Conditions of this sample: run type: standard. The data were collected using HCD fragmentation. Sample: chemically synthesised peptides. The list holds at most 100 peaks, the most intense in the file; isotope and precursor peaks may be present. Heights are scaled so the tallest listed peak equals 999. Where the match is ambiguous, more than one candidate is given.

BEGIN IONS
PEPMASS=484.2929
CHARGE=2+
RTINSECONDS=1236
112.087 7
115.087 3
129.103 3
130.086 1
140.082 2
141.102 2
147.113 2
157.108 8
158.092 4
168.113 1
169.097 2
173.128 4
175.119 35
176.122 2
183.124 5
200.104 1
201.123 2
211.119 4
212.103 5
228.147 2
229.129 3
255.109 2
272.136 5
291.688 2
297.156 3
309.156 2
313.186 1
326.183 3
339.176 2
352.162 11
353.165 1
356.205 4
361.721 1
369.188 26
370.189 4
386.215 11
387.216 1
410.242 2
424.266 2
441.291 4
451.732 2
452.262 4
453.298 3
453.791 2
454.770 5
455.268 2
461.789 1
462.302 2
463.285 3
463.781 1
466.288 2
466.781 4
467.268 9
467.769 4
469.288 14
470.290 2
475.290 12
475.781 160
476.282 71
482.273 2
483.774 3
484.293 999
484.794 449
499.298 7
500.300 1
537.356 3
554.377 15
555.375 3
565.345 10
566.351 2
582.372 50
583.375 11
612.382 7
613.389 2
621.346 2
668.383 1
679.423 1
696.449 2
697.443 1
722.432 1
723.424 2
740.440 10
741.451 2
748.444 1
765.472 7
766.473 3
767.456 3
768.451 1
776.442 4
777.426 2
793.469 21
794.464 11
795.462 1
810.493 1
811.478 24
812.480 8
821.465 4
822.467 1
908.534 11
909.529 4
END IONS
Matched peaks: 175.119 is y1 +R, 386.215 is y3 +PN, 499.298 is y4 +L, 612.382 is y5 +L, 740.440 is y6 +Q, 811.478 is y7 +A, 228.147 is b2 +RA, 356.205 is b3 +Q, 469.288 is b4 +L, 582.372 is b5 +L, 291.688 is b5^2+, 679.423 is b6 +P, 793.469 is b7 +N, 157.108 is y1-H2O, 158.092 is y1-NH3, 272.136 is y2-NH3, 369.188 is y3-NH3, 482.273 is y4-NH3, 211.119 is b2-NH3, 339.176 is b3-NH3, 452.262 is b4-NH3, 565.345 is b5-NH3, 776.442 is b7-NH3, 441.291 is a4, 554.377 is a5, 765.472 is a7, 475.290 is precursor-H2O^2+, 475.781 is precursor-NH3^2+, 484.293 is precursor^2+, 200.104 is int(AQ), 212.103 is int(PN), 313.186 is int(AQL), 112.087 is R-NH3 immonium, 176.122 is y1 iso1, 370.189 is y3-NH3 iso1, 387.216 is y3 iso1, 470.290 is b4 iso1, 476.282 is precursor-NH3^2+ iso1, 484.794 is precursor^2+ iso1, 500.300 is y4 iso1, 555.375 is a5 iso1, 566.351 is b5-NH3 iso1, 583.375 is b5 iso1, 613.389 is y5 iso1, 766.473 is a7 iso1, 812.480 is y7 iso1
Interpretation: RAQLLPNR
P(correct): 0.99
Modifications: none
Elemental formula: C41H74N16O11
Error: -1.1 ppm
Intensity explained: 93%
Bonds covered: 7 of 7
Order not fixed by the main ion series: none